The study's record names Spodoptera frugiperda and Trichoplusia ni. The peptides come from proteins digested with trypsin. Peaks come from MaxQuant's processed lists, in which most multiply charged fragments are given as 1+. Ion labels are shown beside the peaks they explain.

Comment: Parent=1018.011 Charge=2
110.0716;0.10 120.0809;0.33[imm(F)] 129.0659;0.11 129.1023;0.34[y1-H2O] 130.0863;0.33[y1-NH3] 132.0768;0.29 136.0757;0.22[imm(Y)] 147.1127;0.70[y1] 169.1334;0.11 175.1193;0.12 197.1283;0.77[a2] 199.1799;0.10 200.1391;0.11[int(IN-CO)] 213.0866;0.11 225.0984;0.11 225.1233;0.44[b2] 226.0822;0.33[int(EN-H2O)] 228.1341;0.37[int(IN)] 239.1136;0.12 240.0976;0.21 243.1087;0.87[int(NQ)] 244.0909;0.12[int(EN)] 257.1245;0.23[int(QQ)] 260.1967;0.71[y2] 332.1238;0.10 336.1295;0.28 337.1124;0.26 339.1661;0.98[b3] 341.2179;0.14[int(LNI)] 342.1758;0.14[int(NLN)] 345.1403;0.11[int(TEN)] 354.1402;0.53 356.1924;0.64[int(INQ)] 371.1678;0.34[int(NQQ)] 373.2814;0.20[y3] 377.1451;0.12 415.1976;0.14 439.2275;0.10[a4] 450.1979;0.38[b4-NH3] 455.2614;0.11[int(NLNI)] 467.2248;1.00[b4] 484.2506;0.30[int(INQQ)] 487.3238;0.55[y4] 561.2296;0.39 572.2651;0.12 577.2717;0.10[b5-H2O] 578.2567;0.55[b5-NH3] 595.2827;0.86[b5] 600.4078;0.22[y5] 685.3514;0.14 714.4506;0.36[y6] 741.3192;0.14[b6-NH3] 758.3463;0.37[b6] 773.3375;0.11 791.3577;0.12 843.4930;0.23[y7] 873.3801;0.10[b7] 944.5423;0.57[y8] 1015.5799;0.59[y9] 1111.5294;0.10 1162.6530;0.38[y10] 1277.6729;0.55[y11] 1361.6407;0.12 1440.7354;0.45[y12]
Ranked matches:
  [-17.0265]-QINQQYDFATENLNIIK (0.99)
Modified residues: cyclisation to pyroglutamate on the N-terminus | Monoisotopic mass: 2034.0058 Da | Share of listed intensity explained: 81% | Taxon: Spodoptera frugiperda | Neutral mass: 2034.007 Da | Order not fixed by the main ion series: Q1-I2